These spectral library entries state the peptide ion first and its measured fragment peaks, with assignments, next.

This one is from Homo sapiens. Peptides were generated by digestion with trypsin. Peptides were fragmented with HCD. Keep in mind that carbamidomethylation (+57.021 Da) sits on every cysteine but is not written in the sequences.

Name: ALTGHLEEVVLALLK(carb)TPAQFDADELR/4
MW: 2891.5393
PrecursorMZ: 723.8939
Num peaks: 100
101.0714 9 immonium Q
110.0718 7 immonium H
120.0811 23 immonium F
127.0869 20
129.1025 7
133.0861 10
136.0757 4
141.1024 4 internal PA-CO
144.1131 6
157.1337 14 a2
169.0974 5 internal PA
175.1190 10 y1
185.1287 16 b2
185.1653 5 internal VL-CO
186.1240 3
199.1806 6 internal LL-CO
213.1601 4 internal VL
227.1758 7 internal LL
228.1349 5
242.1861 4
245.1643 4
256.1295 5
263.1022 2 internal FD
268.1657 6 b3-H2O
273.1578 14 internal K(carb)T
284.1971 4 internal VLA
285.1920 10 internal LK(carb)
288.2032 12 y2
297.1558 11 internal PAQ
298.2127 13 internal LAL
302.7199 5
369.2139 4
386.2408 19 internal LK(carb)T
398.2044 5 internal TPAQ
398.2755 7 internal LLK(carb)
411.2974 3 internal LALL
417.2452 12 y3
426.2169 5 b8^2+
433.2059 3 y7^2+
452.2897 2
461.7535 7
469.3146 5 internal ALLK(carb)
475.7499 18 b9^2+
480.2573 4 b5
482.2985 3
488.2306 5 y8-H2O^2+
499.3260 5 internal LLK(carb)T
511.2894 4
525.2854 24 b10^2+
532.2708 11 y4
535.3261 3
546.3088 2
553.3365 4
559.2523 4 internal PAQFD
560.8032 2
567.8130 2
570.3600 2
572.7679 4 y10-NH3^2+
581.2808 24 y10^2+
581.8286 17 b11^2+
593.3428 5 b6
603.3104 30 y5
606.2897 3
617.3455 12 b12^2+
623.3002 3
631.8043 12 y11^2+
673.8879 4 b13^2+
695.8525 2
708.8470 2 y12-NH3^2+
714.4106 4
718.3371 33 y6
752.3939 3
765.3898 2 y13-NH3^2+
766.3760 5
808.9382 2
823.4329 2 a8
837.4115 2
839.5364 6
840.5381 9
851.4268 41 b8
865.4053 48 y7
901.4991 2
913.4607 9
922.4996 6 y16^2+
950.4951 85 b9
976.4350 7 y8-NH3
993.4645 20 y8
1021.5646 2 y18^2+
1049.5632 76 b10
1063.5818 2
1064.4941 9 y9
1134.6202 2
1144.5365 4 y10-NH3
1161.5546 100 y10
1218.5707 2
1233.6857 20 b12
1262.6023 33 y11
1346.7642 6 b13
1433.6974 6 y12
1459.8525 4 b14
Estimated confidence: 99%